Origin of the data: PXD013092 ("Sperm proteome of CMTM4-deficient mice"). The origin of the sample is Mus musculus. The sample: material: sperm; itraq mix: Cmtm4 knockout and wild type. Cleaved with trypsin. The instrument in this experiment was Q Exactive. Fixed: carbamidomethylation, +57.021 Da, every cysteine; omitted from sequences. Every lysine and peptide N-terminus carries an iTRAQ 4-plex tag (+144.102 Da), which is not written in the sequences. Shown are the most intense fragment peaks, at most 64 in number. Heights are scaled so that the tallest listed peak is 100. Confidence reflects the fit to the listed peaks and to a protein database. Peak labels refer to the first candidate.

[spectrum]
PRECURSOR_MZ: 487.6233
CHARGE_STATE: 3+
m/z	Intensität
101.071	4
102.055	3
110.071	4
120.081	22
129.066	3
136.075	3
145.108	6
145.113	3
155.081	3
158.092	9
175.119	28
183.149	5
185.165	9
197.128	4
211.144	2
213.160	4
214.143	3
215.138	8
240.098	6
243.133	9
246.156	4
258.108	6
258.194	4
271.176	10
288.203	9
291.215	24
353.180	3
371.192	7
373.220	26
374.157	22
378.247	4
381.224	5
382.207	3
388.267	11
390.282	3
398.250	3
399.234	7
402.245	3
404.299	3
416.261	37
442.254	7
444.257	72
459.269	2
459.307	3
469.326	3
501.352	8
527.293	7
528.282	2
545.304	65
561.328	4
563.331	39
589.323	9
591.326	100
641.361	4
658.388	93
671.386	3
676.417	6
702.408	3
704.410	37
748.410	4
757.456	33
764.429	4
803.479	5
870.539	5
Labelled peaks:
y1	175.119
y2	288.203
y3	416.261
y4	545.304
y5	658.388
y6	757.456
y7	870.539
b1	258.194
b2	373.220
b3	444.257
b4	591.326
b5	704.410
b6	803.479
y1-NH3	158.092
y2-NH3	271.176
y3-H2O	398.250
y3-NH3	399.234
y4-H2O	527.293
y4-NH3	528.282
y5-NH3	641.361
a4	563.331
a5	676.417
int LV-CO	185.165
int LV	213.160
int LE-CO	215.138
int EQ-H2O	240.098
int LE	243.133
int EQ	258.108
int LEQ-H2O	353.180
int LEQ	371.192
imm Q	101.071
imm E	102.055
imm F	120.081
whole tag	145.108
Best hit: LDAFLVLEQLR
Probability: 0.99
Mods: only the fixed ones
Theoretical neutral mass: 1459.8520 Da
Bonds covered: 10 of 10
From protein: Myosin-11 (Myh11, O08638)
Taxon: Mus musculus
Measured neutral mass: 1459.848 Da